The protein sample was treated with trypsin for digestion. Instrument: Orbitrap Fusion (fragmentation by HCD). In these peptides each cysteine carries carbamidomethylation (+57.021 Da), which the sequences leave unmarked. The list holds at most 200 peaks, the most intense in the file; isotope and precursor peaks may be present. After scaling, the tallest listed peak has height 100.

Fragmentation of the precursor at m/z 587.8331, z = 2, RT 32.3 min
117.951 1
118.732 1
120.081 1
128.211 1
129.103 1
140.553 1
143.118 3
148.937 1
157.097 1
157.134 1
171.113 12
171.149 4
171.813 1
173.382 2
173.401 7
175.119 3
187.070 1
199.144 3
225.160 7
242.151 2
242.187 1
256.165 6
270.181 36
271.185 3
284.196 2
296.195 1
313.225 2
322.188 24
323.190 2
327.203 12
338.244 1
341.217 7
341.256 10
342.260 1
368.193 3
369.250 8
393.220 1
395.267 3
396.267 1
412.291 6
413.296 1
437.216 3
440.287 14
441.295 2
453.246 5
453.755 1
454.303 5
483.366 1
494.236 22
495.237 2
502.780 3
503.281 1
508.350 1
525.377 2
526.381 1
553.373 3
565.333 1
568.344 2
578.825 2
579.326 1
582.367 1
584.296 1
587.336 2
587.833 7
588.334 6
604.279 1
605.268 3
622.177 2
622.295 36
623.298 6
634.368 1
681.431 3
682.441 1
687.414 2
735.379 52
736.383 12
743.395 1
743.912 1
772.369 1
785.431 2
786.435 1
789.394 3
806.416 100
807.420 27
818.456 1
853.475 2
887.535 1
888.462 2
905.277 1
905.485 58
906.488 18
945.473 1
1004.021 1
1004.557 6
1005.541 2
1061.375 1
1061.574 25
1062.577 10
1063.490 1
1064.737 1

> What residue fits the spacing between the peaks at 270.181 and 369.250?
The distance between the peaks is 99.069, which fits the residue mass of valine (V), 99.068.

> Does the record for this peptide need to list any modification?
No, none to report.

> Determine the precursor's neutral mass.
From (m/z − 1.00728) × 2 we get 1173.652 Da.

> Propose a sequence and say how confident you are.
IGVVALQGDFR
Posterior probability: 99%

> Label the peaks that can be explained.
175.12 is y1, 322.19 is y2, 437.22 is y3, 494.24 is y4, 622.30 is y5, 735.38 is y6, 368.19 is y6++, 806.42 is y7, 905.49 is y8, 453.25 is y8++, 1004.56 is y9, 502.78 is y9++, 1061.57 is y10, 171.11 is b2, 270.18 is b3, 369.25 is b4, 440.29 is b5, 553.37 is b6, 681.43 is b7, 853.48 is b9, 604.28 is y5-H2O, 605.27 is y5-NH3, 789.39 is y7-NH3, 888.46 is y8-NH3, 143.12 is a2, 242.19 is a3, 341.26 is a4, 412.29 is a5, 525.38 is a6, 578.83 is prec-H2O++, 587.83 is prec++, 129.10 is GV-CO internal, 157.10 is GV internal, 171.15 is VV-CO internal, 199.14 is VV internal, 242.15 is LQ internal, 256.17 is GVV internal, 284.20 is VAL internal, 327.20 is GVVA internal, 120.08 is immonium F, 271.19 is b3 13C, 323.19 is y2 13C, 342.26 is a4 13C, 413.30 is a5 13C, 495.24 is y4 13C, 503.28 is y9++ 13C, 526.38 is a6 13C, 579.33 is prec-H2O++ 13C, 588.33 is prec++ 13C, 623.30 is y5 13C, 736.38 is y6 13C, 807.42 is y7 13C, 906.49 is y8 13C, 1062.58 is y10 13C

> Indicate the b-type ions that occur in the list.
b2, b3, b4, b5, b6, b7 and b9.